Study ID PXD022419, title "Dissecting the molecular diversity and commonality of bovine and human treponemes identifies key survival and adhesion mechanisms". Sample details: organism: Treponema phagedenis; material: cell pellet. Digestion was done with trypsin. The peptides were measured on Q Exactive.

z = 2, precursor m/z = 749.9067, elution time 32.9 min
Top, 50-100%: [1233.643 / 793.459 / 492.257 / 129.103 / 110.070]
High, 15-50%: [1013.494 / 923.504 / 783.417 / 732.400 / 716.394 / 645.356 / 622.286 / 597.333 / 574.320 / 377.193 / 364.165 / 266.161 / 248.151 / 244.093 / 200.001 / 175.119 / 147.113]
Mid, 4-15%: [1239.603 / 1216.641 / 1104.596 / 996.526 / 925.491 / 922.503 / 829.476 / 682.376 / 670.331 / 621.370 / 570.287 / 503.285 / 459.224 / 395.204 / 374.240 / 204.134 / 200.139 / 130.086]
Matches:
1. HKEQFIAAAENIK (prob. 99%)
Mods: none
Molecular formula: C67H107N19O20
Calculated monoisotopic mass: 1497.7940 Da
Precursor error: +3.2 ppm
Matched intensity: 58%
Bonds covered: 10 of 12
Protein match: Flagellar assembly protein FliH (fliH, A0A0B7GVY6)
Residues: 241-253
Assigned peaks: 147.113 y1+; 374.240 y3+; 503.285 y4+; 574.320 y5+; 645.356 y6+; 716.394 y7+; 829.476 y8+; 1104.596 y10+; 1233.643 y11+; 266.161 b2+; 395.204 b3+; 670.331 b5+; 783.417 b6+; 925.491 b8+; 996.526 b9+; 1239.603 b11+; 129.103 y1-H2O+; 130.086 y1-NH3+; 248.151 b2-H2O+; 377.193 b3-H2O+; 244.093 internal EN; 110.070 immonium H